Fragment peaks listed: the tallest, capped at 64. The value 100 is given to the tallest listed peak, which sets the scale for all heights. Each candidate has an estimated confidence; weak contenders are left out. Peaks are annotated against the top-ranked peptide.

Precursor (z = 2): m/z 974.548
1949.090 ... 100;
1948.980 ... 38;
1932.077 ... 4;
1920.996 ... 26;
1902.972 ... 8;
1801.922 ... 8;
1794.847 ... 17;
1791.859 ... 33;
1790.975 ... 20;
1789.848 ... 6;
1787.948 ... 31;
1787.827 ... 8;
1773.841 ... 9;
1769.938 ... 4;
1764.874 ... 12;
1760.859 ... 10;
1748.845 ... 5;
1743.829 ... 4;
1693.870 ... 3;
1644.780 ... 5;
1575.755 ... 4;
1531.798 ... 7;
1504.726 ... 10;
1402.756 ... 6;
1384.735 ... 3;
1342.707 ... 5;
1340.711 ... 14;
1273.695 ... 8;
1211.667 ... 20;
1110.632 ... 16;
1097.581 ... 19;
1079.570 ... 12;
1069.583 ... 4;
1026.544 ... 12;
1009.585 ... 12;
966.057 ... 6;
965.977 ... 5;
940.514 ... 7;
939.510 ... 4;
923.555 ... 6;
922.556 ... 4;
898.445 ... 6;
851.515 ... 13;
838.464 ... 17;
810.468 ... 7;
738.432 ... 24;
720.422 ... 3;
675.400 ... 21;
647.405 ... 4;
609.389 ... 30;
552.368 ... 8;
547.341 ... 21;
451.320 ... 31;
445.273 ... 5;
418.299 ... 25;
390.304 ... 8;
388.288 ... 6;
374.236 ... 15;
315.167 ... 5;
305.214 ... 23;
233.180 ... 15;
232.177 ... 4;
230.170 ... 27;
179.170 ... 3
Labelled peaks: 451.320: y1, 552.368: y2, 609.389: y3, 738.432: y4, 851.515: y5, 922.556: y6, 1009.585: y7, 1110.632: y8, 1273.695: y9, 418.299: b1, 547.341: b2, 675.400: b3, 838.464: b4, 939.510: b5, 1026.544: b6, 1097.581: b7, 720.422: y4-H2O, 1384.735: y10-NH3, 1079.570: b7-H2O, 390.304: a1, 647.405: a3, 810.468: a4, 1069.583: a7, 305.214: intact tag
Sequences that fit: {"[TMTpro]-LEQYTSAIEGTK[TMTpro]": 0.99}
Modified residues: a TMTpro tag on the N-terminus and a TMTpro tag on K12; Chemical formula: C74[13C]14H144N16[15N]4O28; Explained intensity: 38%; Backbone bonds with an ion: 11 of 11; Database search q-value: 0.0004; From protein: Caldesmon isoform X1 (CALD1, A0A9F5IH12); Protein positions: 709-720

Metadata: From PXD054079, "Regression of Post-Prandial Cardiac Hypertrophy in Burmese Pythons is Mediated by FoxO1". Sample species: Python bivittatus. Sample details: material: heart ventricle tissue; mixed: pooled feeding timepoints (TMT multiplex). The protease here was trypsin. Spectra from Q Exactive HF-X. Fragment m/z values are singly charged equivalents where a charge could be assigned, and as recorded otherwise.